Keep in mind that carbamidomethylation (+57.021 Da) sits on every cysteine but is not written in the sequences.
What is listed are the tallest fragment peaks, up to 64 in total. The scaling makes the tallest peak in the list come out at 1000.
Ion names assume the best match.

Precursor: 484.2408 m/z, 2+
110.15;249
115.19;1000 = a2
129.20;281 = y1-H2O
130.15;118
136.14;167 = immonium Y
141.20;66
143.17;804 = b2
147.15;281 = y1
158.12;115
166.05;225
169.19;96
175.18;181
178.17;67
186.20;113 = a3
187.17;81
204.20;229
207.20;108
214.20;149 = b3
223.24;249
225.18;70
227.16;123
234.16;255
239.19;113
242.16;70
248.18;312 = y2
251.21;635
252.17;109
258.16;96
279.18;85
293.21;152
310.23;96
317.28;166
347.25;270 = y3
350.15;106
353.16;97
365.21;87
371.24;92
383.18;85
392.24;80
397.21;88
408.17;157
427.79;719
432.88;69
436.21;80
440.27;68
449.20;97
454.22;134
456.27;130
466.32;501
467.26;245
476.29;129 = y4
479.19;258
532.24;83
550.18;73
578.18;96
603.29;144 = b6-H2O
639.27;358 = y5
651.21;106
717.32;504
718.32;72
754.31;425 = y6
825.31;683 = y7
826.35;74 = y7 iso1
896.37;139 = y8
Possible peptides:
  AAADYEVTK, probability 99%
PTMs: none | Formula: C42H66N10O16 | Calculated mass: 966.4658 Da | Mass error: +1.3 ppm | Matched intensity: 41% | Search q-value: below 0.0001 | Precursor neutral mass: 966.467 Da | Order taken from the database: none

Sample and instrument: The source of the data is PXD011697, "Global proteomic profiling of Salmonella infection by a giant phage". Sample from Salmonella phage SPN3US. Sample details: material: cells; medium: M9CA medium with glucose. Protease used: trypsin. Data acquired on Orbitrap Fusion Lumos. MS2 resolution: low (0.5 m/z tolerance).